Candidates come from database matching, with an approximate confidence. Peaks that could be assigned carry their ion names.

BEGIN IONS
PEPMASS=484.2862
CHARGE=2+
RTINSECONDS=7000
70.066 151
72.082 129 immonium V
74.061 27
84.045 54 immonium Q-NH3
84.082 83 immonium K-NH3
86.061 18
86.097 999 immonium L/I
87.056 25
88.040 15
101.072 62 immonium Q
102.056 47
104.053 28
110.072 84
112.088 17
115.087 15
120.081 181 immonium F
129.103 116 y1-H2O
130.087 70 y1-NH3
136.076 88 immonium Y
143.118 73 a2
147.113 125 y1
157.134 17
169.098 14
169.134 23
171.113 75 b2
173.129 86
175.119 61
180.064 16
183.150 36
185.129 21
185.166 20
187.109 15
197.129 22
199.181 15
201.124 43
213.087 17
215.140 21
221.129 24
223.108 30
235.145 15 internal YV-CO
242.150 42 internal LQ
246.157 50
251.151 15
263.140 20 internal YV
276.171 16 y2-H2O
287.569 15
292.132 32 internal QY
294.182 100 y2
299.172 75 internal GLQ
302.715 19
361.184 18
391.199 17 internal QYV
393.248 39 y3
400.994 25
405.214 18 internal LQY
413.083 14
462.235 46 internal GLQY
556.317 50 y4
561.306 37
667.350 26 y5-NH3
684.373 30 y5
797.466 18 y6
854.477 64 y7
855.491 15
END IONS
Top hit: LGLQYVFK
Certainty: 99%
Mods: none; Formula: C48H74N10O11; Calculated monoisotopic mass: 966.5539 Da; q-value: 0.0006; Measured neutral mass: 966.558 Da

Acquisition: Organisms in this study: Caenorhabditis elegans and Homo sapiens. For digestion, trypsin was used. Tandem mass spectra were obtained on Q Exactive HF by means of HCD fragmentation.